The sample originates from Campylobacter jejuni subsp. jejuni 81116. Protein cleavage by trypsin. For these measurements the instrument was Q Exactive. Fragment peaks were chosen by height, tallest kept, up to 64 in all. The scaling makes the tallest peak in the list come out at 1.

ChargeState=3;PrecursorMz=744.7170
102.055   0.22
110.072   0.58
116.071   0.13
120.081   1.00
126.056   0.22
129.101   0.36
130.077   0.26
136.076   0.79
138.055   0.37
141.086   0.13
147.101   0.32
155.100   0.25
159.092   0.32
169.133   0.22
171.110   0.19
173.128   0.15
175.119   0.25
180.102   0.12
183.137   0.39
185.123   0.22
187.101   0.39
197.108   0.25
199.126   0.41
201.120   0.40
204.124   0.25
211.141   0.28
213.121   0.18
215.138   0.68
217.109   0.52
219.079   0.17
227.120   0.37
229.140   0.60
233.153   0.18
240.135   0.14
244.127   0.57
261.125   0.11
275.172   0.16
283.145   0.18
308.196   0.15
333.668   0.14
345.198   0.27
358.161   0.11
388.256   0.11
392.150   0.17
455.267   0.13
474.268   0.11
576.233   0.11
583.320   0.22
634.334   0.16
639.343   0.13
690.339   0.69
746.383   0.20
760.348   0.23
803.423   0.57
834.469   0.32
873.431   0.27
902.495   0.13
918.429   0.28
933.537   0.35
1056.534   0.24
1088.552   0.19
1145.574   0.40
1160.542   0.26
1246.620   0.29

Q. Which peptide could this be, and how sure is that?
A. AM[Oxidation]LEDIAILTGGEVISEELGR
Match confidence: 99%

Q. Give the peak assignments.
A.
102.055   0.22 [imm E]
110.072   0.58 [none]
116.071   0.13 [none]
120.081   1.00 [none]
126.056   0.22 [none]
129.101   0.36 [none]
130.077   0.26 [none]
136.076   0.79 [none]
138.055   0.37 [none]
141.086   0.13 [none]
147.101   0.32 [none]
155.100   0.25 [none]
159.092   0.32 [none]
169.133   0.22 [none]
171.110   0.19 [none]
173.128   0.15 [none]
175.119   0.25 [y1]
180.102   0.12 [none]
183.137   0.39 [none]
185.123   0.22 [none]
187.101   0.39 [none]
197.108   0.25 [none]
199.126   0.41 [none]
201.120   0.40 [none]
204.124   0.25 [none]
211.141   0.28 [none]
213.121   0.18 [none]
215.138   0.68 [none]
217.109   0.52 [none]
219.079   0.17 [b2]
227.120   0.37 [none]
229.140   0.60 [none]
233.153   0.18 [none]
240.135   0.14 [none]
244.127   0.57 [none]
261.125   0.11 [none]
275.172   0.16 [none]
283.145   0.18 [none]
308.196   0.15 [none]
333.668   0.14 [none]
345.198   0.27 [none]
358.161   0.11 [none]
388.256   0.11 [none]
392.150   0.17 [none]
455.267   0.13 [none]
474.268   0.11 [y4]
576.233   0.11 [b5]
583.320   0.22 [none]
634.334   0.16 [y18+++]
639.343   0.13 [none]
690.339   0.69 [y6]
746.383   0.20 [none]
760.348   0.23 [b7]
803.423   0.57 [y7]
834.469   0.32 [none]
873.431   0.27 [b8]
902.495   0.13 [y8]
918.429   0.28 [none]
933.537   0.35 [none]
1056.534   0.24 [none]
1088.552   0.19 [y10]
1145.574   0.40 [y11]
1160.542   0.26 [none]
1246.620   0.29 [y12]